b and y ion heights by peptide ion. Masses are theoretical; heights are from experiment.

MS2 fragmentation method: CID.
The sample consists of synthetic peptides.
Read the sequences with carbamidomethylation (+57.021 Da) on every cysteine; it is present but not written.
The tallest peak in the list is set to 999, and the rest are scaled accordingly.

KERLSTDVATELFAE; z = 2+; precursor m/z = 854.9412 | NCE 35
366.166 ... 40 = y3
414.246 ... 10 = b3
415.722 ... 40 = b7++
479.250 ... 40 = y4
500.775 ... 30 = b9++
527.330 ... 30 = b4
551.299 ... 30 = b10++
608.293 ... 50 = y5
614.362 ... 30 = b5
615.820 ... 210 = b11++
672.362 ... 509 = b12++
709.340 ... 50 = y6
715.410 ... 90 = b6
745.896 ... 999 = b13++
780.377 ... 70 = y7
781.415 ... 779 = b14++
790.894 ... 70 = y14++
830.437 ... 380 = b7
879.446 ... 50 = y8
929.505 ... 330 = b8
1000.542 ... 300 = b9
1101.590 ... 80 = b10
1230.632 ... 250 = b11
1343.717 ... 230 = b12
1451.738 ... 30 = y13
1490.785 ... 20 = b13
1580.780 ... 30 = y14

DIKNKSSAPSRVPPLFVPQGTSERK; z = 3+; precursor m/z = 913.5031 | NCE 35
303.214 ... 20 = y2
339.182 ... 10 = y6++
357.213 ... 10 = b3
451.738 ... 80 = y8++
471.256 ... 70 = b4
501.272 ... 10 = y9++
592.823 ... 30 = b11++
599.351 ... 60 = b5
620.336 ... 20 = y5
642.357 ... 100 = b12++
677.358 ... 50 = y6
679.875 ... 10 = y12++
686.383 ... 30 = b6
690.883 ... 50 = b13++
728.401 ... 250 = y13++
739.410 ... 10 = b14++
773.415 ... 30 = b7
777.936 ... 20 = y14++
795.952 ... 80 = b15++
805.416 ... 50 = y7
844.452 ... 70 = b8
855.986 ... 60 = y15++
869.486 ... 280 = b16++
899.502 ... 20 = y16++
902.469 ... 390 = y8
919.020 ... 40 = b17++
948.029 ... 330 = y17++
983.547 ... 140 = y18++
1001.537 ... 60 = y9
1027.063 ... 330 = y19++
1028.537 ... 120 = b10
1070.579 ... 999 = y20++
1110.610 ... 10 = b21++
1134.627 ... 370 = y21++
1148.606 ... 50 = y10
1184.638 ... 20 = b11
1191.648 ... 539 = y22++
1218.648 ... 50 = b23++
1255.696 ... 60 = y23++
1261.690 ... 20 = y11
1283.707 ... 120 = b12
1358.743 ... 50 = y12
1455.795 ... 80 = y13
1837.033 ... 20 = b17

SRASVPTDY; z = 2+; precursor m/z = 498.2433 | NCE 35
182.081 ... 579 = y1
244.140 ... 84 = b2
251.143 ... 63 = b5++
297.108 ... 683 = y2
299.669 ... 32 = b6++
315.178 ... 137 = b3
350.193 ... 21 = b7++
398.156 ... 410 = y3
402.210 ... 547 = b4
407.706 ... 778 = b8++
501.278 ... 137 = b5
594.277 ... 53 = y5
598.331 ... 53 = b6
681.309 ... 21 = y6
699.378 ... 494 = b7
752.346 ... 42 = y7
814.405 ... 999 = b8

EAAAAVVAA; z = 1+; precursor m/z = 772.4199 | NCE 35
414.198 ... 20 = b5
513.267 ... 90 = b6
612.335 ... 120 = b7
683.372 ... 999 = b8

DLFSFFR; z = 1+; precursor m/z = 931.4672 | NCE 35
376.187 ... 10 = b3
463.219 ... 10 = b4
469.256 ... 10 = y3
556.288 ... 20 = y4
703.356 ... 40 = y5
816.440 ... 999 = y6

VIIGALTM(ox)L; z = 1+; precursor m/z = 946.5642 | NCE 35
279.137 ... 40 = y2
380.185 ... 90 = y3
454.302 ... 170 = b5
493.269 ... 110 = y4
564.306 ... 80 = y5
567.386 ... 280 = b6
621.328 ... 340 = y6
668.434 ... 270 = b7
734.412 ... 659 = y7
815.470 ... 999 = b8
847.496 ... 40 = y8

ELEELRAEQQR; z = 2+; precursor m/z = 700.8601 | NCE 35
243.134 ... 50 = b2
303.178 ... 50 = y2
372.177 ... 50 = b3
385.706 ... 67 = b6++
394.212 ... 50 = y6++
421.224 ... 33 = b7++
431.236 ... 400 = y3
450.754 ... 733 = y7++
485.746 ... 50 = b8++
501.219 ... 67 = b4
515.275 ... 566 = y8++
549.775 ... 83 = b9++
560.279 ... 200 = y4
579.797 ... 100 = y9++
613.804 ... 100 = b10++
614.303 ... 83 = b5
631.316 ... 366 = y5
636.339 ... 999 = y10++
770.404 ... 383 = b6
841.441 ... 100 = b7
970.484 ... 416 = b8
1098.543 ... 117 = b9
1226.601 ... 250 = b10

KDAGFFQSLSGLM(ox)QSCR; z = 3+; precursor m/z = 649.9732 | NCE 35
244.129 ... 50 = b2
260.132 ... 10 = b5++
275.624 ... 40 = y4++
315.166 ... 20 = b3
333.666 ... 30 = b6++
335.150 ... 300 = y2
349.141 ... 200 = y5++
372.188 ... 60 = b4
397.695 ... 70 = b7++
405.683 ... 130 = y6++
422.182 ... 549 = y3
434.194 ... 310 = y7++
441.211 ... 110 = b8++
477.710 ... 659 = y8++
497.753 ... 190 = b9++
519.256 ... 839 = b5
534.252 ... 160 = y9++
541.269 ... 420 = b10++
550.240 ... 639 = y4
569.780 ... 230 = b11++
577.768 ... 170 = y10++
626.322 ... 709 = b12++
641.798 ... 290 = y11++
666.325 ... 230 = b6
697.276 ... 999 = y5
699.840 ... 390 = b13++
715.332 ... 380 = y12++
763.869 ... 509 = b14++
788.866 ... 80 = y13++
794.383 ... 220 = b7
807.385 ... 470 = b15++
810.360 ... 200 = y6
817.377 ... 80 = y14++
852.895 ... 50 = y15++
867.381 ... 939 = y7
881.415 ... 220 = b8
887.400 ... 350 = b16++
910.409 ... 80 = y16++
954.413 ... 879 = y8
994.499 ... 300 = b9
1067.497 ... 60 = y9
1081.531 ... 190 = b10
1138.553 ... 110 = b11
1154.529 ... 60 = y10
1251.637 ... 60 = b12
1398.672 ... 10 = b13

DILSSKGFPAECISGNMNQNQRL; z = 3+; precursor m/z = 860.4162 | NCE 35
288.203 ... 119 = y2
322.684 ... 48 = b6++
329.685 ... 95 = y5++
342.202 ... 95 = b3
386.707 ... 71 = y6++
416.262 ... 285 = y3
424.729 ... 24 = b8++
429.234 ... 166 = b4
452.227 ... 119 = y7++
473.256 ... 48 = b9++
509.248 ... 48 = y8++
516.266 ... 71 = b5
530.305 ... 642 = y4
537.759 ... 119 = y9++
573.295 ... 119 = b11++
581.275 ... 214 = y10++
637.817 ... 214 = y11++
644.361 ... 143 = b6
653.311 ... 166 = b12++
658.363 ... 476 = y5
701.383 ... 262 = b7
709.853 ... 523 = b13++
717.832 ... 119 = y12++
753.369 ... 547 = b14++
772.406 ... 999 = y6
781.880 ... 285 = b15++
782.354 ... 285 = y13++
817.872 ... 262 = y14++
838.901 ... 642 = b16++
848.451 ... 642 = b8
903.447 ... 285 = y7
904.421 ... 928 = b17++
939.933 ... 166 = y16++
945.504 ... 48 = b9
961.443 ... 357 = b18++
968.444 ... 119 = y17++
1016.541 ... 333 = b10
1017.489 ... 547 = y8
1025.472 ... 500 = b19++
1032.491 ... 238 = y18++
1074.511 ... 333 = y9
1076.007 ... 214 = y19++
1082.494 ... 95 = b20++
1119.523 ... 262 = y20++
1145.584 ... 262 = b11
1146.523 ... 999 = b21++
1161.543 ... 547 = y10
1176.065 ... 262 = y21++
1224.573 ... 166 = b22++
1232.607 ... 95 = y22++
1274.627 ... 95 = y11
1305.614 ... 166 = b12
1418.698 ... 119 = b13
1434.658 ... 48 = y12
1505.730 ... 48 = b14
1562.752 ... 24 = b15
1634.737 ... 48 = y14

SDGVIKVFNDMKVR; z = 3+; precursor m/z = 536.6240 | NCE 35
175.119 ... 82 = y1
203.066 ... 61 = b2
260.088 ... 92 = b3
267.165 ... 194 = y4++
274.187 ... 82 = y2
324.679 ... 31 = y5++
359.156 ... 92 = b4
381.700 ... 41 = y6++
402.282 ... 143 = y3
423.740 ... 41 = b8++
455.234 ... 82 = y7++
472.240 ... 51 = b5
480.761 ... 20 = b9++
504.768 ... 214 = y8++
568.816 ... 367 = y9++
600.335 ... 41 = b6
603.795 ... 20 = b11++
625.358 ... 673 = y10++
648.350 ... 71 = y5
667.842 ... 31 = b12++
674.892 ... 71 = y11++
699.404 ... 71 = b7
703.403 ... 999 = y12++
717.376 ... 102 = b13++
760.916 ... 82 = y13++
762.393 ... 61 = y6
846.472 ... 71 = b8
909.461 ... 61 = y7
1008.530 ... 61 = y8
1075.542 ... 82 = b10

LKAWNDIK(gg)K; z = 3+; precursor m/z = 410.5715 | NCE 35
147.113 ... 30 = y1
195.129 ... 10 = y2++
242.186 ... 160 = b2
250.155 ... 10 = b4++
251.671 ... 60 = y3++
307.176 ... 90 = b5++
309.184 ... 50 = y4++
313.223 ... 40 = b3
364.690 ... 360 = b6++
366.206 ... 80 = y5++
389.251 ... 839 = y2
421.232 ... 90 = b7++
459.246 ... 90 = y6++
494.764 ... 589 = y7++
499.303 ... 60 = b4
502.335 ... 280 = y3
542.301 ... 70 = b8++
558.812 ... 999 = y8++
613.346 ... 20 = b5
617.362 ... 140 = y4
728.373 ... 250 = b6
731.405 ... 70 = y5
841.457 ... 10 = b7

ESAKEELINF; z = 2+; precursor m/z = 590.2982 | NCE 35
217.082 ... 30 = b2
280.129 ... 989 = y2
337.653 ... 10 = b6++
393.213 ... 190 = y3
394.195 ... 30 = b7++
416.214 ... 20 = b4
450.737 ... 40 = b8++
482.261 ... 20 = y8++
506.297 ... 130 = y4
507.759 ... 330 = b9++
525.777 ... 80 = y9++
545.257 ... 30 = b5
635.340 ... 20 = y5
674.299 ... 90 = b6
764.383 ... 40 = y6
787.383 ... 210 = b7
892.477 ... 30 = y7
900.467 ... 999 = b8
963.515 ... 20 = y8
1014.510 ... 120 = b9
1050.547 ... 40 = y9

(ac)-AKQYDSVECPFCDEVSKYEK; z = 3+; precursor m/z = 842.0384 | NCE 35
276.155 ... 50 = y2
284.160 ... 10 = y4++
370.208 ... 70 = b3
377.211 ... 10 = y6++
439.219 ... 100 = y3
441.732 ... 90 = y7++
499.245 ... 20 = y8++
533.272 ... 70 = b4
562.240 ... 30 = b9++
567.314 ... 50 = y4
579.261 ... 80 = y9++
610.766 ... 10 = b10++
648.299 ... 230 = b5
652.795 ... 40 = y10++
654.346 ... 180 = y5
684.300 ... 30 = b11++
701.321 ... 420 = y11++
735.331 ... 50 = b6
753.414 ... 100 = y6
764.316 ... 160 = b12++
781.337 ... 549 = y12++
834.399 ... 40 = b7
845.858 ... 50 = y13++
882.457 ... 140 = y7
895.392 ... 100 = y14++
935.885 ... 20 = b15++
938.908 ... 999 = y15++
963.442 ... 110 = b8
996.422 ... 629 = y16++
997.484 ... 400 = y8
1077.953 ... 549 = y17++
1123.472 ... 140 = b9
1124.980 ... 100 = b18++
1141.983 ... 619 = y18++
1157.514 ... 180 = y9
1189.501 ... 60 = b19++
1206.030 ... 10 = y19++
1304.583 ... 40 = y10
1367.594 ... 50 = b11
1401.635 ... 250 = y11
1561.666 ... 20 = y12
1642.651 ... 30 = b13
1690.709 ... 20 = y13

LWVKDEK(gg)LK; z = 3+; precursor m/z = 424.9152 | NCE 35
260.197 ... 10 = y2
300.171 ... 150 = b2
386.205 ... 20 = b6++
399.239 ... 10 = b3
437.753 ... 30 = y6++
487.287 ... 999 = y7++
580.327 ... 539 = y8++
631.377 ... 60 = y4
746.404 ... 30 = y5